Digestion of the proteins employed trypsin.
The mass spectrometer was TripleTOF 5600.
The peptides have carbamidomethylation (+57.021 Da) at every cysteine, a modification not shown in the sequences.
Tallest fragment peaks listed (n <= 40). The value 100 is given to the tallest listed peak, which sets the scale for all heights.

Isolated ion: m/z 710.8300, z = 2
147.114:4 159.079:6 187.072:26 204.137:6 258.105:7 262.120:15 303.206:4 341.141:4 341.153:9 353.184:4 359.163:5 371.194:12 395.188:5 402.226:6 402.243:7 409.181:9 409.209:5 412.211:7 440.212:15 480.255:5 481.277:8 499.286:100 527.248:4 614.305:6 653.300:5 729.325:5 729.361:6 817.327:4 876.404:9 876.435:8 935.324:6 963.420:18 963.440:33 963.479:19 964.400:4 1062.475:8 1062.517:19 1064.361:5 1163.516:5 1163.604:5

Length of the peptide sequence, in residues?
Length: 14 residues.

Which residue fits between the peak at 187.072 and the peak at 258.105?
The separation is 71.033, consistent with alanine (A) at residue mass 71.037.

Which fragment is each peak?
mz,ion
147.114,y1
499.286,y5
614.305,y6
876.404,y8
963.440,y9
1062.517,y10
187.072,b2
258.105,b3
359.163,b4
481.277,y5-H2O
341.141,b4-H2O
440.212,b5-H2O
527.248,b6-H2O
159.079,a2
353.184,int. PPSA

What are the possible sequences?
GEATVSFDDPPSAK (confidence 99%)

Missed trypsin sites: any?
None present.

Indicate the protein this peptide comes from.
RNA-binding protein FUS (FUS, P35637), residues 335 to 348; number of other genes with the same peptide: 1.